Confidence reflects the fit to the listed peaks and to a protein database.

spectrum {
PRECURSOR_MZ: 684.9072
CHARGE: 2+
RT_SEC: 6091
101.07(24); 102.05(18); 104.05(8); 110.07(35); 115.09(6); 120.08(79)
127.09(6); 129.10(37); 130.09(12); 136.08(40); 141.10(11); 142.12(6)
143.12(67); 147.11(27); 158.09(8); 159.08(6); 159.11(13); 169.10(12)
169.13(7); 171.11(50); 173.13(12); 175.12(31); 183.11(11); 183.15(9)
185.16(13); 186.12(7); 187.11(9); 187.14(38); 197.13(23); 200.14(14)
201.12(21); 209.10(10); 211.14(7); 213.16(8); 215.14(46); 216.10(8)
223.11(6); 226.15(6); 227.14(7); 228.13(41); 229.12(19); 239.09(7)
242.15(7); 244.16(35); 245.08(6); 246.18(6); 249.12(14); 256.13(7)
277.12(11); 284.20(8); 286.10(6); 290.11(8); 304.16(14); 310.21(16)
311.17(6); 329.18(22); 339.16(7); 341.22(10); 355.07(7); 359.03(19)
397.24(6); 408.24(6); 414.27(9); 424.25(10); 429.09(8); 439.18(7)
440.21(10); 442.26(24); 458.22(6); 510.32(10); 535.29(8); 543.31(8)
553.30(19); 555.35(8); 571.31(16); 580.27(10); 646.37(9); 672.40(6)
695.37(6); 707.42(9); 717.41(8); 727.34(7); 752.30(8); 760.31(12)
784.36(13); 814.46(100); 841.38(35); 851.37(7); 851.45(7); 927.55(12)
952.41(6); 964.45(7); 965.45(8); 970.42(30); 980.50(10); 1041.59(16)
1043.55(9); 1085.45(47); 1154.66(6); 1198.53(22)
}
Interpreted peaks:
814.46 → y8+
215.14 → b2+
187.14 → a2+
129.10 → y1-H2O+
244.16 → y2+
147.11 → y1+
442.26 → b4+
197.13 → b2-H2O+
329.18 → internal TLN
571.31 → internal PASTTL
310.21 → b3-H2O+
1041.59 → y10+
927.55 → y9+
130.09 → y1-NH3+
341.22 → internal LNL
424.25 → b4-H2O+
414.27 → a4+
646.37 → y6+
717.41 → y7+
555.35 → b5+
256.13 → internal PAS
227.14 → y2-NH3+
458.22 → internal PASTT
1154.66 → y11+
226.15 → y2-H2O+
311.17 → internal TLN-H2O
Proposed peptides:
  LTLNLPASTTLPK - 99%
PTMs: none
Calculated mass: 1367.8024 Da
Precursor error: -1.9 ppm
Share of listed intensity explained: 32%
Bond coverage: 8 of 12
From protein: Ubiquitin carboxyl-terminal hydrolase 47 (USP47, A0A671XKR2)
Location: 38-50
Organism: Sparus aurata
Neutral mass: 1367.800 Da
Stretches of unproven order: L1-T2, S8-L11
Looks chimeric with: AVLDEGGFFEER (2+, m/z 684.82): b2+ 171.11, y1+ 175.12, b3+ 284.20, y2+ 304.16, y4+ 580.27, y5+ 727.34, y6+ 784.36, y7+ 841.38, y8+ 970.42, y9+ 1085.45, y10+ 1198.53

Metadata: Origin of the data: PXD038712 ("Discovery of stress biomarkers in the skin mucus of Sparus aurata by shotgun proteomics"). The material is from Sparus aurata. Proteins were proteolysed with trypsin. The measurements were made on Q Exactive.